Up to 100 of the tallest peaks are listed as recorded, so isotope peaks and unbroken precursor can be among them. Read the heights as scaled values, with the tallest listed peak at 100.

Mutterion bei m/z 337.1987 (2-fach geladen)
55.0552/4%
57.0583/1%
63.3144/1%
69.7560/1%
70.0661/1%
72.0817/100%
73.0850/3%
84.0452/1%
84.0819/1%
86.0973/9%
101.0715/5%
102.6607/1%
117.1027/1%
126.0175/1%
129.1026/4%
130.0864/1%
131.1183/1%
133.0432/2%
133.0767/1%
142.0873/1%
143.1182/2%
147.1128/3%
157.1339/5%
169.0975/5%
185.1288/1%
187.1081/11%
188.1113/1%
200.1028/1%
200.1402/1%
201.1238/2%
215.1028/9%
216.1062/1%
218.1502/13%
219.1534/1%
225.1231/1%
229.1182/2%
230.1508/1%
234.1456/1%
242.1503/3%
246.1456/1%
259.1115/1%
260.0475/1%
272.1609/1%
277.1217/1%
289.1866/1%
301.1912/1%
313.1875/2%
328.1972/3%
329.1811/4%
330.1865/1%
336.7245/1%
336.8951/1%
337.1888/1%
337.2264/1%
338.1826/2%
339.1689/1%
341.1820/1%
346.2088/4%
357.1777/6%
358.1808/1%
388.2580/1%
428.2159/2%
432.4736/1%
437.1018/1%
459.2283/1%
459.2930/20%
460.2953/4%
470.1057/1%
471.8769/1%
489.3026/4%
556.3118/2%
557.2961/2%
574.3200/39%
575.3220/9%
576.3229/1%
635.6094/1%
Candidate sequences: {"DVLGAAK": "85%", "other": "15%"}
Calculated mass: 672.3806 Da; Precursor mass error: +3.3 ppm; Explained intensity: 64%; Cleavages seen: 5 of 6; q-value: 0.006; Observed mass: 672.383 Da; Residues whose order the peaks leave open: D1-V2
Matched peaks: 147.11 y1, 218.15 y2, 289.19 y3, 346.21 y4, 459.29 y5, 230.15 y5^2, 215.10 b2, 129.10 y1-18, 130.09 y1-17, 200.14 y2-18, 201.12 y2-17, 272.16 y3-17, 328.20 y4-18, 329.18 y4-17, 187.11 a2, 200.10 internal GAA, 242.15 internal LGA, 313.19 internal LGAA, 72.08 immonium V, 84.08 immonium K-17, 86.10 immonium L/I, 73.09 immonium V 13C, 188.11 a2 13C, 216.11 b2 13C, 219.15 y2 13C, 330.19 y4-17 13C, 460.30 y5 13C

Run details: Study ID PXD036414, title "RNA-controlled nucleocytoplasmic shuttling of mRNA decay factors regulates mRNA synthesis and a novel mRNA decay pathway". This sample is of Saccharomyces cerevisiae origin. Sample conditions: treatment: anti-FLAG pull-down (bait Xrn1-FLAG); extract: SDS-PAGE in-gel tryptic digest. The protease here was trypsin. The fragmentation method was HCD, and the measurements were made on Q Exactive.